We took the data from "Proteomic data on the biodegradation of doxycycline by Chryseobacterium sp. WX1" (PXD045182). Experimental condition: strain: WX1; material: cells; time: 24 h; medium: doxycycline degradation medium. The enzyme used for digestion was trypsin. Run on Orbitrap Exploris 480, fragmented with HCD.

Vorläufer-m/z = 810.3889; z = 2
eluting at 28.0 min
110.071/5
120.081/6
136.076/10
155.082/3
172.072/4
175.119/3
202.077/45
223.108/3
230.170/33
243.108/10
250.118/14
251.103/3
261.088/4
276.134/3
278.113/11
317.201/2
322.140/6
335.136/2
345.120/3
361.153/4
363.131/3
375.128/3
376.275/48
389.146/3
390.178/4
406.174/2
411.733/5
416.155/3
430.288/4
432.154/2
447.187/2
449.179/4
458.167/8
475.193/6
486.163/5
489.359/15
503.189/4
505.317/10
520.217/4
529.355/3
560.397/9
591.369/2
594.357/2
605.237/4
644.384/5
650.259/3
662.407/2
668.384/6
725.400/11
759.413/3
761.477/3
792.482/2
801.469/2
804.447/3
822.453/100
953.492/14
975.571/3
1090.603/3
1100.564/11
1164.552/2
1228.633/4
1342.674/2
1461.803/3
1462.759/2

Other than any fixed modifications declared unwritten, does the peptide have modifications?
Yes, report a TMT 6/10/11-plex tag on K12.

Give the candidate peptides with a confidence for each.
1. NYNGAFMPGYEK(tmt): 99%

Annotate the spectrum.
120.081 is immonium F, 136.076 is immonium Y, 155.082 is int(PG), 172.072 is int(NG), 230.170 is tag ion, 243.108 is int(NGA), 250.118 is a2+, 261.088 is b2-NH3+, 276.134 is int(GAF), 278.113 is b2+, 335.136 is int(YNG), 375.128 is b3-NH3+, 376.275 is y1+, 390.178 is int(NGAF), 406.174 is int(YNGA), 432.154 is b4-NH3+, 447.187 is int(PGYE), 449.179 is b4+, 503.189 is b5-NH3+, 505.317 is y2+, 520.217 is b5+, 650.259 is b6-NH3+, 668.384 is y3+, 725.400 is y4+, 804.447 is y5-H2O+, 822.453 is y5+, 953.492 is y6+, 1100.564 is y7+, 1228.633 is y9+, 1342.674 is y10+

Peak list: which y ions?
y1, y2, y3, y4, y5, y6, y7, y9 and y10.

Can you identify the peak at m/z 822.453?
m/z 822.453 is y5+: the last 5 residues (PGYEK), charge 1+.

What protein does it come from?
4-hydroxyphenylpyruvate dioxygenase (AOB46_15950, A0A0N0ZX11, Chryseobacterium indologenes), residues 153 to 164 (not unique: other genes encoding it, 1).

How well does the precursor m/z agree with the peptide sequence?
m/z calculated: 810.3899. Resulting error: -1.2 ppm.